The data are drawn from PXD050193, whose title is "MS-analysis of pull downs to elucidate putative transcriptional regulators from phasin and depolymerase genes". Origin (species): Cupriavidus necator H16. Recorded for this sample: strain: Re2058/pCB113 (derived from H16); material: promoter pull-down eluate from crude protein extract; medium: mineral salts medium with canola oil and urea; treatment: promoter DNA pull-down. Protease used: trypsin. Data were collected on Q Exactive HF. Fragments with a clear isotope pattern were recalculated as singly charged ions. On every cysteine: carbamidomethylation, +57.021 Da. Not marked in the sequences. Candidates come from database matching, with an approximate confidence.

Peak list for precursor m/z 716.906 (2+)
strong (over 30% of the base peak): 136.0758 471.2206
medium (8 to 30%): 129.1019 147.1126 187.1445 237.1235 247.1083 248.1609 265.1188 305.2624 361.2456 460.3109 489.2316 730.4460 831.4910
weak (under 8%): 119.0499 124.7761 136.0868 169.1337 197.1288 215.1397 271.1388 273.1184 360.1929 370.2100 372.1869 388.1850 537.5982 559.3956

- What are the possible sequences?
  (pyro)-QIYTLTGNVVLTK (confident, 99%)

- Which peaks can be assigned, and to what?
  136.0758 (imm. Y) | 471.2206 (b4-H2O) | 831.4910 (y8) | 247.1083 (YT-H2O internal) | 187.1445 (TL-CO internal) | 147.1126 (y1) | 361.2456 (y3) | 237.1235 (YT-CO internal) | 248.1609 (y2) | 265.1188 (YT internal) | 489.2316 (b4) | 129.1019 (y1-H2O) | 730.4460 (y7) | 460.3109 (y4) | 388.1850 (b3) | 370.2100 (GNVV internal) | 215.1397 (TL internal) | 360.1929 (a3) | 271.1388 (GNV internal) | 273.1184 (TGN internal) | 372.1869 (TGNV internal) | 197.1288 (a2)

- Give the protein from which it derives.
  Lipopolysaccharide export system protein LptA (lptA, Q0KEN2), residues 56 to 68.